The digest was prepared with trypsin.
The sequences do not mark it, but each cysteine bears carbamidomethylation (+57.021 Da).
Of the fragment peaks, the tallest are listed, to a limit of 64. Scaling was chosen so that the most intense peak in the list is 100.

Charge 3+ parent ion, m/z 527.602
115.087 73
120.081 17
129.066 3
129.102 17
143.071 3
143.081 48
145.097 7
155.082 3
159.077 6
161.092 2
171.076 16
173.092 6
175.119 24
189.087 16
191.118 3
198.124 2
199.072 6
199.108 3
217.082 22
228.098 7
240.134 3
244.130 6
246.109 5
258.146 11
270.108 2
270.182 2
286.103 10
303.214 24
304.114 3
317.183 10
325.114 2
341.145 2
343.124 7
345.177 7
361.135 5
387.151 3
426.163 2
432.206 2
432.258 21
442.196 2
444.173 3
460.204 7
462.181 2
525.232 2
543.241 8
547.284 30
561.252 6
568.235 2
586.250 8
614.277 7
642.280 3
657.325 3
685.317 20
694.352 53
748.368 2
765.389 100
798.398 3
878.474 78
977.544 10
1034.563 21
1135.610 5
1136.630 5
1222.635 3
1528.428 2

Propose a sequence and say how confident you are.
1. AATDSTGVIAFDEKR, probability 99%

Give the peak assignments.
175.119: y1, 303.214: y2, 432.258: y3, 547.284: y4, 694.352: y5, 765.389: y6, 878.474: y7, 977.544: y8, 1034.563: y9, 1135.610: y10, 1222.635: y11, 143.081: b2, 244.130: b3, 748.368: y6-NH3, 341.145: b4-H2O, 586.250: b7-H2O, 685.317: b8-H2O, 798.398: b9-H2O, 115.087: a2, 145.097: internal-AT-CO, 155.082: internal-AT-H2O, 159.077: internal-TG, 161.092: internal-ST-CO, 171.076: internal-ST-H2O, 173.092: internal-AT, 189.087: internal-ST, 199.072: internal-TD-H2O, 217.082: internal-TD, 228.098: internal-STG-H2O, 240.134: internal-EK-H2O, 246.109: internal-STG, 258.146: internal-EK, 270.182: internal-GVI, 286.103: internal-TDS-H2O, 304.114: internal-TDS, 345.177: internal-STGV, 361.135: internal-DSTG, 120.081: immonium F